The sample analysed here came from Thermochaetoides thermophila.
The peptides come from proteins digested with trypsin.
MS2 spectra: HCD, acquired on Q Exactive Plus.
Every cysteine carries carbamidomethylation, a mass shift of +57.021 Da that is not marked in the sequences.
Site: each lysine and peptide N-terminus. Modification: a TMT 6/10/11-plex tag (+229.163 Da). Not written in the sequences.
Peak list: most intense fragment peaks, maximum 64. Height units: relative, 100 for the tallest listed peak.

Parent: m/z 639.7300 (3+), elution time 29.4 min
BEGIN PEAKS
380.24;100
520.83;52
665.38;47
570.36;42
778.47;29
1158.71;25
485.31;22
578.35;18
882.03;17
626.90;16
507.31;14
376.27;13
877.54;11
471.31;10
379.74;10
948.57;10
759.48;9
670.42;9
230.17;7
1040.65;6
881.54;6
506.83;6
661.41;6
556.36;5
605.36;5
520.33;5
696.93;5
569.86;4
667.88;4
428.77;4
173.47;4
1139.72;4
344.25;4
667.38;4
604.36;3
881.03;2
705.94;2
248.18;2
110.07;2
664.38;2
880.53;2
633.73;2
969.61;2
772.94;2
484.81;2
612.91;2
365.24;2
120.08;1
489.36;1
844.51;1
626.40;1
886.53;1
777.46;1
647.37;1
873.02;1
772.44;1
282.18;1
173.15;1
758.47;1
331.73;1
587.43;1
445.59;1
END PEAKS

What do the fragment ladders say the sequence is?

A precursor at m/z 639.7300 with charge 3+ means a neutral mass of 1916.168 Da.

y ions, from the C-terminus, starting at water plus a proton (19.018):
y1 376.27: +357.25 = K(+229.16)
y2 507.31: +131.04 = M
y3 578.35: +71.04 = A
y4 665.38: +87.03 = S
y5 778.47: +113.09 = L/I
y6 877.54: +99.07 = V
y7 948.57: +71.03 = A
y9 1158.71: +210.14 = a gap that may be L/I + P (this step gives no order)
Between the last y ion and the whole peptide (MH+): 758.47 = a gap (residues unknown)

From the N-terminus, the b series, with one proton (1.007) as its origin:
b1 587.43: +586.42 = K(+229.16) with the terminal +229.16
b3 759.48: +172.05 = a gap that may be D + G (this step gives no order)
b5 969.61: +210.13 = a gap that may be L/I + P (this step gives no order)
b6 1040.65: +71.04 = A
b7 1139.72: +99.07 = V

These steps get as far as K[gap 172.05][gap 210.13]AVLSAMK, leaving the gaps open. Any L could be I.

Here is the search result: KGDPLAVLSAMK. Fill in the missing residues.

The gap of 172.05 is GD, calculated 172.048.
The gap of 210.13 is PL, calculated 210.137.
Its calculated mass is 1916.174 Da, and the precursor gives 1916.168.

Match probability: 99%
Fragment matches:
380.24 → b3^2
520.83 → b6^2
665.38 → y4
570.36 → b7^2
778.47 → y5
1158.71 → y9
485.31 → b5^2
578.35 → y3
626.90 → b8^2
507.31 → y2
376.27 → y1
877.54 → y6
948.57 → y7
759.48 → b3
670.42 → b9^2
230.17 → whole tag
1040.65 → b6
661.41 → b9-H2O^2
696.93 → b10-H2O^2
428.77 → b4^2
1139.72 → b7
705.94 → b10^2
633.73 → precursor-H2O^3
969.61 → b5
647.37 → y4-H2O
282.18 → internal PLA
587.43 → b1